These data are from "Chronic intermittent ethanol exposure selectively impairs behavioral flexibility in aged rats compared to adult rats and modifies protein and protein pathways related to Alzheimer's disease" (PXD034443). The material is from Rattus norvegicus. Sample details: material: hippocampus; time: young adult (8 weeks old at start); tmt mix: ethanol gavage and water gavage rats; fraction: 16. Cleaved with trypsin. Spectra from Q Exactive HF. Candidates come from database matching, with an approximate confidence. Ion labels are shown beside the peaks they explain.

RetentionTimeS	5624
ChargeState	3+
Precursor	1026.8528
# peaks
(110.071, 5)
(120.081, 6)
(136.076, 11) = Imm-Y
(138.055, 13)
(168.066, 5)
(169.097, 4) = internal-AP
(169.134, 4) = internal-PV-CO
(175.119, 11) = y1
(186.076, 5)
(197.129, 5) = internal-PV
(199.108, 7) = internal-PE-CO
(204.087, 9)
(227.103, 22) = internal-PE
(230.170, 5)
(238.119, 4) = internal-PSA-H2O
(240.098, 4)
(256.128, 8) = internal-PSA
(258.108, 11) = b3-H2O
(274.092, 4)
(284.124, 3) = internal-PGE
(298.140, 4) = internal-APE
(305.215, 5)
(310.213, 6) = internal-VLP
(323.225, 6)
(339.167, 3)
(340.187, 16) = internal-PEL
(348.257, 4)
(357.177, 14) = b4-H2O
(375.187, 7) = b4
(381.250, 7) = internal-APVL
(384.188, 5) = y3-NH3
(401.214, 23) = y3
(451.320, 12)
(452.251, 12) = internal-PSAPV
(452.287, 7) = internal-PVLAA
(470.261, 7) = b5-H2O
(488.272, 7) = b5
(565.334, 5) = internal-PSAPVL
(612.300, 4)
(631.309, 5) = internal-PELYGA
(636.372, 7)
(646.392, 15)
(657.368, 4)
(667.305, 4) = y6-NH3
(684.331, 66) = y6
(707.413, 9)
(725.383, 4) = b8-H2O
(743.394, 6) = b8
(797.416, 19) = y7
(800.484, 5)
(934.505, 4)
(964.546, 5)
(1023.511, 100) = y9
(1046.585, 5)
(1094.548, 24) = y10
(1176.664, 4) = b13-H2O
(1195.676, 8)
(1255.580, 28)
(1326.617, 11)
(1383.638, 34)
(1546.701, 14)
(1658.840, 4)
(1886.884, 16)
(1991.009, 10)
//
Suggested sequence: TSSVLPSAPVLAAPELYGAC[Carbamidomethyl]APELPGEPER (confidence 90%)
Modified residues: carbamidomethylation on C20 | Calculated monoisotopic mass: 3077.5380 Da | Share of listed intensity explained: 62% | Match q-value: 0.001 | Protein match: RB1-inducible coiled-coil protein 1 (Rb1cc1, D3ZHK4) | Organism: Rattus norvegicus